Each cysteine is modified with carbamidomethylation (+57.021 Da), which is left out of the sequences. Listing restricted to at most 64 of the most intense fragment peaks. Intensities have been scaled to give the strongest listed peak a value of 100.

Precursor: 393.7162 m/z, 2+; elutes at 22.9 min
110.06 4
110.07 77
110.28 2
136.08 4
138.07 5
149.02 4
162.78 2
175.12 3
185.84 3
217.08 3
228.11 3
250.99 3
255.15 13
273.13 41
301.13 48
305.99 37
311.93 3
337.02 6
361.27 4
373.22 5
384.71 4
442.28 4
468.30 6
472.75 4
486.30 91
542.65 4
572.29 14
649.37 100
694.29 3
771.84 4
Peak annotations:
y_1 +R: 175.12
y_3 +TP: 373.22
y_4 +L: 486.30
y_5 +Y: 649.37
b_2 +HY: 301.13
y_2-NH3: 255.15
y_4-H2O: 468.30
a_2: 273.13
p-H2O 2+: 384.71
Imm-H: 110.07
Imm-Y: 136.08
Peptide candidates:
1. HYLTPR - 0.95
Mods: none | Elemental formula: C36H55N11O9 | Monoisotopic mass: 785.4184 Da | Bonds covered: 4 of 5 | Stretches of unproven order: T4-P5

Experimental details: Material from Homo sapiens was analysed. Fragmentation | HCD.